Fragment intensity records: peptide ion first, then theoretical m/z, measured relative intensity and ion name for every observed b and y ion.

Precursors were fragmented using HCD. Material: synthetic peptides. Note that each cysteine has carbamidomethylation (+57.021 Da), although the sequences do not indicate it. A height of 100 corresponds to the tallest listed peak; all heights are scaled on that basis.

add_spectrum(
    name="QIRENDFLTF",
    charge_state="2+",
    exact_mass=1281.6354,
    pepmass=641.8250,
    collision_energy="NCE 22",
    mz=[166.086, 242.150, 267.134, 378.685, 380.218, 398.251, 452.220, 508.762, 527.286, 559.285, 641.337, 642.313, 756.363, 885.399, 903.432, 1016.516, 1041.500, 1117.564],
    int=[17, 2, 90, 2, 6, 2, 19, 30, 2, 65, 10, 25, 11, 1, 35, 100, 2, 11],
    ann=["y1", "b2", "y2", "b6²⁺", "y3", "b3", "b7²⁺", "b8²⁺", "y4", "b9²⁺", "b5", "y5", "b6", "y7", "b7", "b8", "y8", "b9"]
)

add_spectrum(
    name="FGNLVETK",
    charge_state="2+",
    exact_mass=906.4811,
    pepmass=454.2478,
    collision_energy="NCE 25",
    mz=[147.113, 205.097, 248.160, 319.140, 352.203, 377.203, 432.224, 476.271, 531.293, 589.356, 660.335, 703.398, 760.420],
    int=[8, 40, 28, 33, 4, 20, 9, 46, 4, 31, 2, 66, 100],
    ann=["y1", "b2", "y2", "b3", "y6²⁺", "y3", "b4", "y4", "b5", "y5", "b6", "y6", "y7"]
)

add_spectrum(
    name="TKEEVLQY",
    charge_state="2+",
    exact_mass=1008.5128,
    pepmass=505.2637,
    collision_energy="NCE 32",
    mz=[182.081, 230.150, 294.155, 310.140, 350.697, 359.193, 423.224, 488.235, 587.304, 700.388, 828.446, 908.472],
    int=[100, 20, 1, 15, 4, 10, 4, 24, 72, 45, 14, 1],
    ann=["y1", "b2", "b5²⁺", "y2", "b6²⁺", "b3", "y3", "b4", "b5", "b6", "b7", "y7"]
)

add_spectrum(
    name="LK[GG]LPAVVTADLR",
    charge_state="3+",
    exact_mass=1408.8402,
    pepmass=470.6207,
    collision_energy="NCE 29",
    mz=[175.119, 283.687, 288.161, 288.203, 319.205, 337.695, 356.229, 368.739, 403.230, 468.797, 469.313, 471.274, 474.267, 575.315, 637.403, 674.383, 736.472, 773.452, 835.540, 844.489],
    int=[6, 1, 6, 66, 1, 2, 6, 2, 17, 2, 13, 11, 32, 100, 45, 40, 62, 4, 5, 1],
    ann=["y1", "b4²⁺", "y5²⁺", "y2", "b5²⁺", "y6²⁺", "b2", "b6²⁺", "y3", "b8²⁺", "b3", "y9²⁺", "y4", "y5", "b5", "y6", "b6", "y7", "b7", "y8"]
)

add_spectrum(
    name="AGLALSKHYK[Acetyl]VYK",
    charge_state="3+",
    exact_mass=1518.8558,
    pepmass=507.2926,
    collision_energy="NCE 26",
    mz=[129.066, 147.113, 242.150, 310.176, 313.187, 371.710, 409.245, 426.271, 440.240, 504.287, 547.803, 556.317, 579.350, 604.345, 605.851, 639.864, 687.382, 696.406, 724.917, 742.413, 879.472, 1094.599],
    int=[4, 3, 13, 3, 5, 2, 1, 1, 3, 4, 19, 2, 2, 43, 4, 100, 3, 29, 46, 6, 6, 1],
    ann=["b2", "y1", "b3", "y2", "b4", "y5²⁺", "y3", "b5", "y6²⁺", "y7²⁺", "y8²⁺", "b10²⁺", "y4", "y9²⁺", "b11²⁺", "y10²⁺", "b12²⁺", "y11²⁺", "y12²⁺", "y5", "y6", "y8"]
)

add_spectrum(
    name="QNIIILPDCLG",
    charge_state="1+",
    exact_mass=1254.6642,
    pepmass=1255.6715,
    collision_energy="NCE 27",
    mz=[243.109, 349.154, 356.193, 464.181, 469.277, 561.234, 582.361, 674.318, 695.445, 787.402, 792.498, 900.486, 1067.555, 1180.639],
    int=[10, 6, 40, 1, 62, 100, 77, 74, 39, 10, 2, 3, 5, 4],
    ann=["b2", "y3", "b3", "y4", "b4", "y5", "b5", "y6", "b6", "y7", "b7", "y8", "b9", "b10"]
)

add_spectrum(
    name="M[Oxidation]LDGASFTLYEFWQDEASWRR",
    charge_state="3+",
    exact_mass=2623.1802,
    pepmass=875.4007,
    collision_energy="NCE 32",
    mz=[175.119, 261.127, 338.188, 376.154, 402.709, 433.175, 504.212, 524.252, 617.292, 675.369, 690.826, 755.347, 804.411, 836.879, 893.421, 919.438, 943.945, 1017.479, 1047.497, 1060.995, 1096.513, 1125.024, 1182.538, 1233.576, 1239.080, 1244.550, 1509.687],
    int=[22, 37, 4, 18, 8, 8, 3, 3, 4, 7, 22, 8, 32, 21, 22, 3, 38, 30, 3, 73, 19, 93, 100, 1, 14, 40, 3],
    ann=["y1", "b2", "y5²⁺", "b3", "y6²⁺", "b4", "b5", "y8²⁺", "y9²⁺", "y5", "y10²⁺", "y11²⁺", "y6", "y12²⁺", "y13²⁺", "y7", "y14²⁺", "y15²⁺", "y8", "y16²⁺", "y17²⁺", "y18²⁺", "y19²⁺", "y9", "y20²⁺", "b11", "y11"]
)

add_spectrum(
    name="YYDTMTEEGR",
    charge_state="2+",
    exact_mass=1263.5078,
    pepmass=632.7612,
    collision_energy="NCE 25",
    mz=[232.140, 327.134, 361.183, 442.161, 490.226, 543.209, 551.229, 591.273, 674.249, 722.314, 823.361, 938.388, 1101.452],
    int=[5, 29, 5, 18, 8, 8, 3, 36, 3, 24, 29, 100, 13],
    ann=["y2", "b2", "y3", "b3", "y4", "b4", "y9²⁺", "y5", "b5", "y6", "y7", "y8", "y9"]
)

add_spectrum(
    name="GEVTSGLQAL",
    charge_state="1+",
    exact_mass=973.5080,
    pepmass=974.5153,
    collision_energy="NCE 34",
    mz=[132.102, 187.071, 203.139, 286.140, 331.198, 387.187, 444.282, 474.219, 501.303, 531.241, 588.335, 644.325, 689.383, 772.384, 843.421],
    int=[46, 80, 7, 71, 100, 59, 6, 16, 2, 48, 4, 48, 4, 11, 11],
    ann=["y1", "b2", "y2", "b3", "y3", "b4", "y4", "b5", "y5", "b6", "y6", "b7", "y7", "b8", "b9"]
)

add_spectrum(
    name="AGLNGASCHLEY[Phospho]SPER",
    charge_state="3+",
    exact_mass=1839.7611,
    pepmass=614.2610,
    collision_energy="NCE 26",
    mz=[129.066, 175.119, 242.150, 356.193, 401.214, 487.205, 488.246, 555.734, 635.750, 679.266, 714.784, 731.276, 743.295, 800.317, 856.859, 860.319, 885.369, 973.403, 1110.462],
    int=[3, 4, 10, 5, 3, 2, 4, 5, 7, 30, 19, 5, 76, 100, 7, 7, 10, 6, 2],
    ann=["b2", "y1", "b3", "b4", "y3", "y7²⁺", "y4", "y8²⁺", "y9²⁺", "y10²⁺", "y11²⁺", "y5", "y12²⁺", "y13²⁺", "y14²⁺", "y6", "y15²⁺", "y7", "y8"]
)

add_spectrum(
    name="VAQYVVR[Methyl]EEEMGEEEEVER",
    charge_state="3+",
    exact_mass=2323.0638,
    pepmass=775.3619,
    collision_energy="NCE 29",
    mz=[171.113, 175.119, 299.171, 304.162, 403.230, 462.235, 532.273, 554.235, 561.303, 609.312, 660.372, 661.315, 790.358, 832.857, 882.391, 919.400, 931.925, 976.422, 1013.457, 1077.486, 1107.462, 1113.005, 1217.616, 1236.505],
    int=[32, 13, 38, 7, 15, 13, 18, 5, 7, 11, 4, 22, 45, 21, 41, 17, 58, 63, 100, 40, 23, 24, 23, 14],
    ann=["b2", "y1", "b3", "y2", "y3", "b4", "y4", "y9²⁺", "b5", "b10²⁺", "b6", "y5", "y6", "y13²⁺", "y14²⁺", "y7", "y15²⁺", "y8", "y16²⁺", "y17²⁺", "y9", "y18²⁺", "b10", "y10"]
)

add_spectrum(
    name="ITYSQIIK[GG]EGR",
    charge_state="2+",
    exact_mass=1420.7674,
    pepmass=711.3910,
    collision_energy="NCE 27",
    mz=[175.119, 215.139, 232.140, 361.183, 378.202, 465.234, 479.277, 522.793, 593.293, 595.824, 603.321, 604.325, 654.849, 706.377, 716.405, 819.461, 829.489, 957.548, 1044.580, 1061.599, 1190.642, 1207.643, 1247.663, 1308.691],
    int=[6, 26, 23, 28, 4, 10, 4, 14, 20, 8, 65, 64, 32, 21, 100, 7, 69, 38, 79, 7, 7, 48, 1, 8],
    ann=["y1", "b2", "y2", "y3", "b3", "b4", "y7²⁺", "y8²⁺", "b5", "b9²⁺", "y4", "y9²⁺", "y10²⁺", "b6", "y5", "b7", "y6", "y7", "y8", "b8", "b9", "y9", "b10", "y10"]
)

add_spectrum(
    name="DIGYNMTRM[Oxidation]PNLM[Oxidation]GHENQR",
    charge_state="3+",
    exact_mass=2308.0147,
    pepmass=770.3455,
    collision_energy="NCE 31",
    mz=[175.119, 229.118, 286.140, 342.165, 370.675, 417.220, 444.193, 546.263, 563.246, 606.283, 683.322, 740.343, 757.851, 808.375, 873.895, 887.379, 930.917, 951.435, 1000.463, 1012.448, 1040.959, 1098.471, 1114.506, 1211.559],
    int=[39, 86, 86, 14, 20, 18, 18, 24, 12, 12, 24, 88, 12, 27, 33, 35, 69, 12, 61, 37, 100, 14, 16, 12],
    ann=["y1", "b2", "b3", "y5²⁺", "y6²⁺", "y3", "y7²⁺", "y4", "b5", "y10²⁺", "y5", "y6", "y12²⁺", "y13²⁺", "y14²⁺", "y7", "y15²⁺", "b8", "y8", "y16²⁺", "y17²⁺", "b9", "y9", "y10"]
)